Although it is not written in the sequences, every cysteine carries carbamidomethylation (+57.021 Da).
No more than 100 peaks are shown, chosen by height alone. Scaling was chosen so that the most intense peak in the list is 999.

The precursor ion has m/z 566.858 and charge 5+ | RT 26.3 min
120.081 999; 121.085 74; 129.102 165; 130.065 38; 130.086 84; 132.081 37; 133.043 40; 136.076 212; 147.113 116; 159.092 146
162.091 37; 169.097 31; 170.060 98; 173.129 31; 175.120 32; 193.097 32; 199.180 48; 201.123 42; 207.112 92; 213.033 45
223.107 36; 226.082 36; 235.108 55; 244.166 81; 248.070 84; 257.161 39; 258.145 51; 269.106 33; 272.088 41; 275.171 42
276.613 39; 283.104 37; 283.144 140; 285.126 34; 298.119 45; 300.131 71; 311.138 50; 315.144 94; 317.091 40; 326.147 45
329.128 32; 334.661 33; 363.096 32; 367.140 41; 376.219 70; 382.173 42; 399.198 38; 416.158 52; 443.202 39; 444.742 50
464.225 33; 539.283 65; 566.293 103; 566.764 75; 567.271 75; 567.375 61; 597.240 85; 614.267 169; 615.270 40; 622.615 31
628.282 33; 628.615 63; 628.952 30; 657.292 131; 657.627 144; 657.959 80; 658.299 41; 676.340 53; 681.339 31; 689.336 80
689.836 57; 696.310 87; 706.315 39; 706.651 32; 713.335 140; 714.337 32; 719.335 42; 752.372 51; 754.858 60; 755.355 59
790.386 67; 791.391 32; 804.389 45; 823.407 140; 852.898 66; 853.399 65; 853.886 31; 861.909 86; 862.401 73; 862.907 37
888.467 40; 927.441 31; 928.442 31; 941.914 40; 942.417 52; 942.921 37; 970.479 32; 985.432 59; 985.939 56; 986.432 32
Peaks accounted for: 147.113 [y1 +K], 275.171 [y2 +Q], 376.219 [y3 +T], 539.283 [y4 +Y], 676.340 [y5 +H], 790.386 [y6 +N], 927.441 [y7 +H], 464.225 [y7(2+)], 689.336 [y11(2+)], 754.858 [y12(2+) +M], 804.389 [y13(2+) +V], 861.909 [y14(2+) +S(fo)], 941.914 [y15(2+) +C], 628.282 [y15(3+)], 985.432 [y16(2+) +S], 657.292 [y16(3+)], 706.315 [y17(3+) +F], 315.144 [b2 +WQ], 129.102 [y1-18], 130.086 [y1-17], 257.161 [y2-18], 258.145 [y2-17], 852.898 [y14-18(2+)], 298.119 [b2-17], 597.240 [b5-18], 696.310 [b6-18], 207.112 [internal-FS-28], 235.108 [internal-FS], 248.070 [internal-SC], 269.106 [internal-MH], 363.096 [internal-SCS(fo)], 120.081 [F immonium], 133.043 [C(cam) immonium], 136.076 [Y immonium], 159.092 [W immonium], 121.085 [F immonium M+1], 628.615 [y15(3+) M+1], 628.952 [y15(3+) M+2], 657.627 [y16(3+) M+1], 657.959 [y16(3+) M+2], 658.299 [y16(3+) M+3], 689.836 [y11(2+) M+1], 706.651 [y17(3+) M+1], 755.355 [y12(2+) M+1], 791.391 [y6 M+1], 853.399 [y14-18(2+) M+1], 928.442 [y7 M+1], 942.417 [y15(2+) M+1], 942.921 [y15(2+) M+2], 985.939 [y16(2+) M+1], 986.432 [y16(2+) M+2]
Proposed sequence: WQEGNVFSCS(fo)VMHEALHNHYTQK
ID confidence: 85%
Next best: something unlisted (prob. 15%)
Mods: formylation on S10 | Theoretical neutral mass: 2829.2388 Da | Explained intensity: 62% | Bonds covered: 15 of 22 | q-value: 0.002 | Taxon: Homo sapiens | Measured neutral mass: 2829.254 Da | Residues the ladder does not order: W1-Q2, E3-V6, H13-L16

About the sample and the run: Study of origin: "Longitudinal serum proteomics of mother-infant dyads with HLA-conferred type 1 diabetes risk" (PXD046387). Material from Homo sapiens was analysed. Serum diluted in 8 M urea, reduced (DTT), alkylated (IAA), trypsin digested, SepPak desalted; 500 ng on EASY-nLC 1200 with 40 cm C18 column, Q Exactive HF, data-dependent top-15 HCD. Protein cleavage by trypsin. How were the spectra acquired? On Q Exactive HF, using HCD.